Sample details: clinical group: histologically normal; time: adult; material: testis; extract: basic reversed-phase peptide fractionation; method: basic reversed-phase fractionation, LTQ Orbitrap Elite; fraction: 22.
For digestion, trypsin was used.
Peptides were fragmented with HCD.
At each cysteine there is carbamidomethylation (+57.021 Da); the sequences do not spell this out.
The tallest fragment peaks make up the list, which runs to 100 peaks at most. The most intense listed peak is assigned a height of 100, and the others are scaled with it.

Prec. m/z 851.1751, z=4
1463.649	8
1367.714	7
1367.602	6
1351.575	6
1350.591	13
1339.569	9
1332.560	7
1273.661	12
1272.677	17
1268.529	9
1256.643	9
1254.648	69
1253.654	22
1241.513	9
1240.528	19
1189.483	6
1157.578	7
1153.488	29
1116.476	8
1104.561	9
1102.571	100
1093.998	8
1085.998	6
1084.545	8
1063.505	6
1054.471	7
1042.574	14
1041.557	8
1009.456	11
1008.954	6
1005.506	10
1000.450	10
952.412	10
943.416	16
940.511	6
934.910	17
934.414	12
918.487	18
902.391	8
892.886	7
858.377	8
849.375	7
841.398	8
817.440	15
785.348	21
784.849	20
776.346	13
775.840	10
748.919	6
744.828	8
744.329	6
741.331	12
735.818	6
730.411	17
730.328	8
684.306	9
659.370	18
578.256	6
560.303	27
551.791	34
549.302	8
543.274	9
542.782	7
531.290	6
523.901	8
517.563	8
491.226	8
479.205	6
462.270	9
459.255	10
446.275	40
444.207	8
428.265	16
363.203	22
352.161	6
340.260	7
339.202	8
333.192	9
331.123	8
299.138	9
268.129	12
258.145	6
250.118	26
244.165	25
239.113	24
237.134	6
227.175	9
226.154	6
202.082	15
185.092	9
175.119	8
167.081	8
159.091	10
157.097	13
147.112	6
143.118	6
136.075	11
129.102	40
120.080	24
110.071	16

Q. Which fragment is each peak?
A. 147.112 y1, 244.165 y2, 459.255 y4, 560.303 y5, 659.370 y6, 730.411 y7, 817.440 y8, 918.487 y9, 1102.571 y11, 551.791 y11²⁺, 1272.677 y13, 352.161 b3, 684.306 b14²⁺, 741.331 b15²⁺, 784.849 b16²⁺, 858.377 b17²⁺, 129.102 y1-H2O, 226.154 y2-H2O, 543.274 y5-NH3, 542.782 y11-H2O²⁺, 1350.591 b14-NH3, 1463.649 b15-H2O, 775.840 b16-H2O²⁺, 849.375 b17-H2O²⁺, 892.886 b18-H2O²⁺, 943.416 b19-H2O²⁺, 1000.450 b20-NH3²⁺, 157.097 int GV, 167.081 int PS-H2O, 185.092 int PS, 202.082 int NS, 227.175 int LI, 237.134 int VH, 258.145 int SAV, 331.123 int GESG, 444.207 int PSTSA, 110.071 imm H, 120.080 imm F, 776.346 b16-H2O²⁺ isotope, 785.348 b16²⁺ isotope

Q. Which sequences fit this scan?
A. DVHKGESGSQEGGVNSFSTLIGLPSTSAVTSQPK (very high, 99%)

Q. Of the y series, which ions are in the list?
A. y1, y2, y4, y5, y6, y7, y8, y9, y11 and y13.

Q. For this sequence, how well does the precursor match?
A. Since the calculated m/z is 851.1759, the error works out to -1.0 ppm.

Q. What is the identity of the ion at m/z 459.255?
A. That's y4 at m/z 459.255, in other words the last 4 residues (SQPK), charge 1+.